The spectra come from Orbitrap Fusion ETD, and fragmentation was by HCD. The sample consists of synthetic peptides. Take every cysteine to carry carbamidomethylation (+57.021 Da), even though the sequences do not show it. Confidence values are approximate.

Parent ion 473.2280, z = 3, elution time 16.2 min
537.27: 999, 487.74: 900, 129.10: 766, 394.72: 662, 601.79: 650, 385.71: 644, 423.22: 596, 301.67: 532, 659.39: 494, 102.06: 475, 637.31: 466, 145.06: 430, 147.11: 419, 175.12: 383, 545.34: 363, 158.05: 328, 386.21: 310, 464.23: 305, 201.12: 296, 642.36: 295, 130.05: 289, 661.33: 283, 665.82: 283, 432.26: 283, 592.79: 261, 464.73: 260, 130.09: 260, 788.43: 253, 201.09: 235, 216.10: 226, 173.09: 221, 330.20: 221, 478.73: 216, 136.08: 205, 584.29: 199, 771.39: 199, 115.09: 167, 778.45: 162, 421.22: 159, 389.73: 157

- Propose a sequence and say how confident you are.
  1. SGAEVEAGDAAERR (fairly high, 90%)

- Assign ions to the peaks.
  102.06	imm(E)
145.06	b2
173.09	internal AE-CO
175.12	y1
201.09	internal AE
216.10	b3
301.67	y5^2
423.22	y8^2
478.73	y9-H2O^2
487.74	y9^2
537.27	y10^2
592.79	y11-H2O^2
601.79	y11^2
637.31	y12^2
665.82	y13^2